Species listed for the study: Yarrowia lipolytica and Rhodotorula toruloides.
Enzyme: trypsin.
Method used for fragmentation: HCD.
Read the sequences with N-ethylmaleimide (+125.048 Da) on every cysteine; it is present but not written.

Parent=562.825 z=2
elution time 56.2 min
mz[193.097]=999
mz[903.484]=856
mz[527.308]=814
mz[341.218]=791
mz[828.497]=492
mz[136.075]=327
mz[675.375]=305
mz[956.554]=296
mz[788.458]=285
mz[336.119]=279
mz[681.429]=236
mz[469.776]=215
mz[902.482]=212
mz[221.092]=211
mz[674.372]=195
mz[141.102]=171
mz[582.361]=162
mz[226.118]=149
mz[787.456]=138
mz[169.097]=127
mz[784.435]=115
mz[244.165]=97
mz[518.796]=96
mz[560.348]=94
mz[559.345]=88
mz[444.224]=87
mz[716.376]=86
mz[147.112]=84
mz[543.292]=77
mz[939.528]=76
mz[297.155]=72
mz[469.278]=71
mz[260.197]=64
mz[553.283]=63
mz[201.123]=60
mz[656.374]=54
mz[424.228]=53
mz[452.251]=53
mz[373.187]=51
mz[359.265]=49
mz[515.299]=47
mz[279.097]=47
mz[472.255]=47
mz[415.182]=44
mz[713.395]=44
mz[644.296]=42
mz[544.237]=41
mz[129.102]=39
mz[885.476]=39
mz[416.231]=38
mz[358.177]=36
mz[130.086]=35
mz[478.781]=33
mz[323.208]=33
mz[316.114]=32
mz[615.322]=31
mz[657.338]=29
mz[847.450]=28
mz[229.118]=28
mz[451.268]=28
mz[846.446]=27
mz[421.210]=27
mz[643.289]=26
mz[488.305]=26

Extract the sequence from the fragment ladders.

The precursor ion (m/z 562.825, charge 2+) has a neutral mass of 1123.635 Da.

Here is the y series, read from the C-terminus and starting from water plus a proton (19.018):
y1 147.112: +128.094 = K
y2 244.165: +97.053 = P
y3 341.218: +97.053 = P
y4 469.278: +128.060 = Q
y5 582.361: +113.083 = L/I
y6 681.429: +99.068 = V
y7 828.497: +147.068 = F
y8 956.554: +128.057 = Q
Last y ion to whole peptide (MH+): 168.09 = tentatively A + P, order unknown

From a start of one proton (1.007), the b ions read from the N-terminal end:
b2 169.097: +168.090 = tentatively A + P, order unknown
b3 297.155: +128.058 = Q
b4 444.224: +147.069 = F
b5 543.292: +99.068 = V
b6 656.374: +113.082 = L/I
b7 784.435: +128.061 = Q
MH+ minus water minus the last b ion: 322.20 = unidentified residues

So far the sequence reads [168.090]QFVLQPPK, with masses in place of the unread parts. I and L are not distinguished.

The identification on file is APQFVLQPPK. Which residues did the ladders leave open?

- AP: calculated 168.090, observed 168.090
Its calculated mass is 1123.639 Da, and the precursor gives 1123.635.

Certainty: high
Explained peaks:
m/z 147.112: y(1)
m/z 244.165: y(2)
m/z 341.218: y(3)
m/z 469.278: y(4)
m/z 582.361: y(5)
m/z 681.429: y(6)
m/z 828.497: y(7)
m/z 956.554: y(8)
m/z 478.781: y(8) 2+
m/z 527.308: y(9) 2+
m/z 169.097: b(2)
m/z 297.155: b(3)
m/z 444.224: b(4)
m/z 543.292: b(5)
m/z 656.374: b(6)
m/z 784.435: b(7)
m/z 129.102: y(1)-H2O
m/z 130.086: y(1)-NH3
m/z 323.208: y(3)-H2O
m/z 451.268: y(4)-H2O
m/z 452.251: y(4)-NH3
m/z 939.528: y(8)-NH3
m/z 518.796: y(9)-NH3 2+
m/z 141.102: a(2)
m/z 416.231: a(4)
m/z 515.299: a(5)
m/z 226.118: internal PQ
m/z 373.187: internal PQF
m/z 472.255: internal PQFV
m/z 713.395: internal PQFVLQ
Looks chimeric with: GYDLDAEVLK (2+), giving b(2) 221.092, y(2) 260.197, b(3) 336.119, y(3) 359.265, y(4) 488.305, y(5) 559.345, y(6) 674.372, y(7) 787.456, y(8) 902.482